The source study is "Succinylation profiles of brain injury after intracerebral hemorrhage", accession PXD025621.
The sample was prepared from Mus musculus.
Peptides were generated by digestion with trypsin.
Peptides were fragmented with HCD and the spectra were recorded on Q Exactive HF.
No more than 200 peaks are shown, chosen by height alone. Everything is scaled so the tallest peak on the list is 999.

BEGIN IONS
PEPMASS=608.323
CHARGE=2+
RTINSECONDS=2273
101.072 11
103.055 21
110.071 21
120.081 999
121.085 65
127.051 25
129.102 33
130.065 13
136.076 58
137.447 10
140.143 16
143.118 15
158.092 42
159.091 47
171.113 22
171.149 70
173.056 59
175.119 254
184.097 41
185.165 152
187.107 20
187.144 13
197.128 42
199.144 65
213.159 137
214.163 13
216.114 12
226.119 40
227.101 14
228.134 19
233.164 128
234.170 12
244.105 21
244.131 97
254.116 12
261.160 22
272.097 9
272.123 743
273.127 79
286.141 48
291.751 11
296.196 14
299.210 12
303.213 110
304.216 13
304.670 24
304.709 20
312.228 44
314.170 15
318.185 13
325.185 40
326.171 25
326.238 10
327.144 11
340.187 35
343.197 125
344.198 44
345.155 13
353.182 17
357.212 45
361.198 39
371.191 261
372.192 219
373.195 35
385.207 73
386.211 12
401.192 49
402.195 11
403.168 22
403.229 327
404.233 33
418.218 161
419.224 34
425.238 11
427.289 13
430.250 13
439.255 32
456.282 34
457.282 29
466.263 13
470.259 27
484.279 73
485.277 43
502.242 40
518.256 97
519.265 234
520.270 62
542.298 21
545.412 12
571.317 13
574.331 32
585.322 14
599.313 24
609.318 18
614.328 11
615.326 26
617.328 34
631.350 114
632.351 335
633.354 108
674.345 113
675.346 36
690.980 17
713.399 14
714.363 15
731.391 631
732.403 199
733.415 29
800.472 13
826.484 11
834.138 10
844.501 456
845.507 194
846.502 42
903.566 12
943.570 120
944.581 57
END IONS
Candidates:
#1 [Gln->pyro-Glu]-QIFLGGVDK[Succinyl]R | 95%
Modifications: cyclisation to pyroglutamate on the N-terminus and succinylation on K9; Elemental formula: C55H86N14O17; Calculated mass: 1214.6295 Da; Measured neutral mass: 1214.631 Da
Explained peaks:
175.119: y1
403.229: y2
518.256: y3
617.328: y4
674.345: y5
485.277: b4
542.298: b5
599.313: b6
158.092: y1-NH3
197.128: a2
457.282: a4
228.134: internal-LGG
272.123: internal-GVD
101.072: immonium Q
120.081: immonium F
121.085: immonium F+i
273.127: internal-GVD+i
404.233: y2+i
675.346: y5+i